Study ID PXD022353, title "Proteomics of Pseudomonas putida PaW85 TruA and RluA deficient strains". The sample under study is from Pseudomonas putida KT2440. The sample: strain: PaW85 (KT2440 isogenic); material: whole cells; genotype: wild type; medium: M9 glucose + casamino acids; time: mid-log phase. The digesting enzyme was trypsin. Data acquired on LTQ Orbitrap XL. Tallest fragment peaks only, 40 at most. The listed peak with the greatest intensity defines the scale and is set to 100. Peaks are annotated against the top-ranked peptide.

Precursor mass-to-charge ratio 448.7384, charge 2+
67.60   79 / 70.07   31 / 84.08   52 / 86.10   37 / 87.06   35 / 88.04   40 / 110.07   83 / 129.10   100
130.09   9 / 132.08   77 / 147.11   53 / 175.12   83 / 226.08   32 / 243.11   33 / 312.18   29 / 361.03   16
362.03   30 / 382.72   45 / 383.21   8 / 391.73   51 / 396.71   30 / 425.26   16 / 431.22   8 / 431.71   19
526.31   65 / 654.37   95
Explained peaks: 86.10 Imm-L/I; 87.06 a1; 110.07 Imm-H; 175.12 y1; 226.08 b2-NH3; 243.11 b2; 312.18 y2; 425.26 y3; 526.31 y4; 654.37 y5
Interpretation: NQQTLHR
Certainty: confident, 99%
Modified residues: none; Theoretical neutral mass: 895.4624 Da; Mass error: -0.2 ppm; Explained intensity: 44%; Protein match: Endolytic peptidoglycan transglycosylase RlpA (rlpA, Q88DM1); Observed mass: 895.462 Da